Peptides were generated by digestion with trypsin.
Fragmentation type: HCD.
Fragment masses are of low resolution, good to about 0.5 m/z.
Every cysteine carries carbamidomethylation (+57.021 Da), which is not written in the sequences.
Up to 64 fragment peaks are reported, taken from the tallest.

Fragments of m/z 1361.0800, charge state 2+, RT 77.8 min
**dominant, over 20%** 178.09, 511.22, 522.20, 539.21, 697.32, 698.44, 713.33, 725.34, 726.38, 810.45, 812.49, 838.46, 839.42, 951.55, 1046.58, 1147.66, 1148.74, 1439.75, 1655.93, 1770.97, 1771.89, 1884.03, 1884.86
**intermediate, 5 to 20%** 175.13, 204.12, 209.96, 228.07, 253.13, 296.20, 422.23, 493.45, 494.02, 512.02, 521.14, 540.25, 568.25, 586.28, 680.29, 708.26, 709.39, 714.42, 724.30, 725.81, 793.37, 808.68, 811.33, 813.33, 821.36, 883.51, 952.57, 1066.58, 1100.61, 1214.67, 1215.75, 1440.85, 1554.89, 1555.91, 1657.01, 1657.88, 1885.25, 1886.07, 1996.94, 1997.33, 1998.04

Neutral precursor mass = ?
Using (m/z − 1.00728) × 2, the mass is 2720.145 Da.

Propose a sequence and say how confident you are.
GNDDHWIIDTDYETYAVQYSCR
Estimated probability: 99%
Competing matches: none close

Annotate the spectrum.
175.13: y1; 422.23: y3; 511.22: a5; 521.14: b5-18; 522.20: b5-17; 539.21: b5; 540.25: b5 13C; 568.25: y4-17; 697.32: a6; 708.26: b6-17; 713.33: y5; 714.42: y5 13C; 725.34: b6; 810.45: a7; 812.49: y6; 813.33: y6 13C; 821.36: b7-17; 838.46: b7; 839.42: b7 13C; 883.51: y7; 951.55: b8; 952.57: b8 13C; 1046.58: y8; 1066.58: b9; 1147.66: y9; 1148.74: y9 13C; 1439.75: y11; 1440.85: y11 13C; 1554.89: y12; 1555.91: y12 13C; 1655.93: y13; 1657.01: y13 13C; 1657.88: b14-18; 1770.97: y14; 1771.89: y14 13C; 1884.03: y15; 1884.86: y15 13C; 1996.94: y16

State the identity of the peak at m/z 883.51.
You are looking at y7 at m/z 883.51, which corresponds to the last 7 residues (AVQYSCR), charge 1+.

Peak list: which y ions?
y1, y3, y5, y6, y7, y8, y9, y11, y12, y13, y14, y15 and y16.

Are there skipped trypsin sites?
No.